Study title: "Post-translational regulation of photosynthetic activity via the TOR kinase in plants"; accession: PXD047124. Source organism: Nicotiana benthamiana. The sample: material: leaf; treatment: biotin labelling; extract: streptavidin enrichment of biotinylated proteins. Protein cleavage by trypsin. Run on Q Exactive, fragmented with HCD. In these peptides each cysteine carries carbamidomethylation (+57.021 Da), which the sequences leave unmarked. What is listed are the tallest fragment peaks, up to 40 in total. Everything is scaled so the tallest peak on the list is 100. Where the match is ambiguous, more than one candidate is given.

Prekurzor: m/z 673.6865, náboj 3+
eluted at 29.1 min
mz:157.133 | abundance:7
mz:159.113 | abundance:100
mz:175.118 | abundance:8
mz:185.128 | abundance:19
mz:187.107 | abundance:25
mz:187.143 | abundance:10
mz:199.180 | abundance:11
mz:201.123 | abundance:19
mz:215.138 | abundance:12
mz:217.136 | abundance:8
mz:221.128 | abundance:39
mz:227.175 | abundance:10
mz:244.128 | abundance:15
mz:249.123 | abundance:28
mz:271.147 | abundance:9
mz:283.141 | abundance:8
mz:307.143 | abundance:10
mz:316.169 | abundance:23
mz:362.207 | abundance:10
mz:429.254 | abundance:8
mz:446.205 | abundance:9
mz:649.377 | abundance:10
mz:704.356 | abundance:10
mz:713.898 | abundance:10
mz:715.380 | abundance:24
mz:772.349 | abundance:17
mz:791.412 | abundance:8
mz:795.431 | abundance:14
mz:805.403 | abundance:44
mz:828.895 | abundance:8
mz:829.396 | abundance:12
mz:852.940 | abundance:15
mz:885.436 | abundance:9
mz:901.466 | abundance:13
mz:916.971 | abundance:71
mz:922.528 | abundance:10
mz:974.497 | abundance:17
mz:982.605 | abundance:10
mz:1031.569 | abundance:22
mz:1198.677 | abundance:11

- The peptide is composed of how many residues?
  A total of 19 residues.

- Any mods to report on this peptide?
  Nope.

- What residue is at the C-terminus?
  Lysine, K.

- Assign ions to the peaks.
  - y3++, 159.113
- b2, 187.107
- b3, 244.128
- y12++, 649.377
- y13++, 713.898
- y14++, 795.431
- y15++, 852.940
- y17++, 916.971
- y9, 982.605
- y11, 1198.677

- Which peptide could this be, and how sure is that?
  SVGADYEVTDGERLPLAVK (prob. 99%)